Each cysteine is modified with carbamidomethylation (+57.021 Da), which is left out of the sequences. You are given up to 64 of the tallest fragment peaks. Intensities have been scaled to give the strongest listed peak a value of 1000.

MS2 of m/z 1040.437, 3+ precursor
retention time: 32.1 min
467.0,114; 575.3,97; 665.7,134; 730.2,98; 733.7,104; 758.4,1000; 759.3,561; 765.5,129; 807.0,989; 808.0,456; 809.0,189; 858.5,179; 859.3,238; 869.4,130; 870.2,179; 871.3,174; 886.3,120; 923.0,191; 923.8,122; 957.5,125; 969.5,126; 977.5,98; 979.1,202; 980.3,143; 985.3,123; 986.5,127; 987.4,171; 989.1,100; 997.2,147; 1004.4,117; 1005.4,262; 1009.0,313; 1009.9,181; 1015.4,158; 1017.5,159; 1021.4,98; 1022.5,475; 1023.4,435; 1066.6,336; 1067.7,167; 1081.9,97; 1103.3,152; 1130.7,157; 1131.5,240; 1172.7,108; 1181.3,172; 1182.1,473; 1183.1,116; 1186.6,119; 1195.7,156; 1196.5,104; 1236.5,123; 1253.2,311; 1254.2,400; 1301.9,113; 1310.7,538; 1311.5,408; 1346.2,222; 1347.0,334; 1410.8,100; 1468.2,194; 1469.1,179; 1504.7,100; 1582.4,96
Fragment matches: 758.4 y7; 886.3 y8 +Q; 957.5 y9 +A; 765.5 y14 2+; 858.5 y16 2+ +GE; 923.0 y17 2+ +E; 1009.0 y19 2+ +GD; 1066.6 y20 2+ +D; 1131.5 y21 2+ +E; 1195.7 y22 2+ +E; 1253.2 y23 2+ +D; 1310.7 y24 2+ +D; 1346.2 y25 2+ +A; 1410.8 y26 2+ +E; 1468.2 y27 2+ +D; 859.3 b8; 1103.3 b10 +ED; 1017.5 b19 2+; 1081.9 b20 2+ +E; 869.4 y8-NH3; 730.2 b7 or y13 2+; 759.3 y7 isotope
Sequence: LADEADDEEDGDEGEAEKDEAQPSAQEVK (prob. 99%)
Modifications: none
Intensity explained: 39%
Bonds covered: 16 of 28
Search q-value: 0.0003
Neutral mass: 3118.289 Da
Stretches of unproven order: L1-A2, G11-D12, G14-E15, A16-D19, P23-K29

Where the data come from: The digesting enzyme was trypsin. Fragmentation method: CID. MS2 resolution: low (0.5 m/z tolerance).